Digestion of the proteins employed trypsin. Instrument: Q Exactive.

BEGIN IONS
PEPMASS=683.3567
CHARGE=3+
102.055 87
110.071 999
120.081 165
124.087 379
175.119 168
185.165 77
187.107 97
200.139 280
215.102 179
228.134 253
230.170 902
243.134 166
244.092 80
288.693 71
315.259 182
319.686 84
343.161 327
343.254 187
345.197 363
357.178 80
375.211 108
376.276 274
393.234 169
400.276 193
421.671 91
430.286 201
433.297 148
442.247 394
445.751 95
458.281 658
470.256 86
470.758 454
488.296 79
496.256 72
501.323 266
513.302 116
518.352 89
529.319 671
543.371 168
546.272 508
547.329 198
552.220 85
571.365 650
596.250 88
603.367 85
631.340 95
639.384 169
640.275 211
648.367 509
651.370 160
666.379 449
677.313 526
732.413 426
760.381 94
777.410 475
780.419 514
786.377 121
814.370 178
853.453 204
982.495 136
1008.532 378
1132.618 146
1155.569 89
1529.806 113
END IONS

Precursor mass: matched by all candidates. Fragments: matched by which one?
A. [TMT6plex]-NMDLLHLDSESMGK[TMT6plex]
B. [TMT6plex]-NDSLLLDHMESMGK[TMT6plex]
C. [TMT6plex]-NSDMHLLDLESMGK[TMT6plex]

Candidate C, [TMT6plex]-NSDMHLLDLESMGK[TMT6plex]. The b and y ions that match come to 4 for A, 5 for B and 9 for C.

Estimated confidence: near certain, 99%
Peaks accounted for: E immonium (102.06); H immonium (110.07); intact tag (230.17); y1 (376.28); y2 (433.30); y7-NH3²⁺ (496.26); b3 (546.27); y4 (651.37); b4 (677.31); y5 (780.42); a5 (786.38); b5 (814.37); y7 (1008.53); b8 (1155.57)